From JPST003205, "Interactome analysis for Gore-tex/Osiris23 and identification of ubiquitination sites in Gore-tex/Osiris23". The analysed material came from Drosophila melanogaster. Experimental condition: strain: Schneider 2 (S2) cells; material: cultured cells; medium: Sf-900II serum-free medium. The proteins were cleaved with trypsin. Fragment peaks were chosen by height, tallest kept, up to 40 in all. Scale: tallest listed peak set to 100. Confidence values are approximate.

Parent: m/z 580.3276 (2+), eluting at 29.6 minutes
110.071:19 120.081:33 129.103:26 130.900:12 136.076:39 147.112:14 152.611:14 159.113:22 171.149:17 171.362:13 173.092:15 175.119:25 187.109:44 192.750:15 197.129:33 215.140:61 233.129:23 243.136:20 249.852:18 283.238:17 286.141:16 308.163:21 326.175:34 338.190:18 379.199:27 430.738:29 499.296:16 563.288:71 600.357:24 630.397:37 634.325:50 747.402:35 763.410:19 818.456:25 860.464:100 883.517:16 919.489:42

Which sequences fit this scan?
SVIPYTQPVR
Confidence: 0.99

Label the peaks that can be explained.
y1 (175.12), y4 (499.30), y5 (600.36), y6 (763.41), y7 (860.46), y7 2+ (430.74), b2 (187.11), a2 (159.11), imm(Y) (136.08)

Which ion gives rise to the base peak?
It is y7 at m/z 860.464: the last 7 residues (PYTQPVR), charge 1+.